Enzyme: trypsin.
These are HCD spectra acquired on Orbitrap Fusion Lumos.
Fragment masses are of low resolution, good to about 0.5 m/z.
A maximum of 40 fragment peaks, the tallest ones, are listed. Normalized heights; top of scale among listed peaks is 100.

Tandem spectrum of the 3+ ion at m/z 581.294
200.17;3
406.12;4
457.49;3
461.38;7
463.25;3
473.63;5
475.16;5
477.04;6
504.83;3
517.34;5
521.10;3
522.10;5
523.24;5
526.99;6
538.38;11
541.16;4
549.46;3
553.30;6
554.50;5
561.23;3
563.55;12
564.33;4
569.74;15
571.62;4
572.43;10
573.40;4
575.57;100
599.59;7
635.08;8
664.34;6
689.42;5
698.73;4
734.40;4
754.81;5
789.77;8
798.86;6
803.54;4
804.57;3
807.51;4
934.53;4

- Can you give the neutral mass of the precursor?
  1740.860 Da [(m/z − 1.00728) × 3].

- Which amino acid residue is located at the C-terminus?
  Lysine [K].

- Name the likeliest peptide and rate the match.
  ESEKAHQESLKQAEK - 0.99

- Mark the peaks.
  475.16 (y_4) | 538.38 (y_14^3) | 575.57 (p-18^3) | 599.59 (y_10^2) | 664.34 (b_6-18) | 789.77 (b_14-18^2 or b_14-17^2) | 803.54 (y_7)

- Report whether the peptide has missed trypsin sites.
  2, after K4 and K11.

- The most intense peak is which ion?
  m/z 575.57 is identified as p-18^3, representing the whole peptide after loss of water.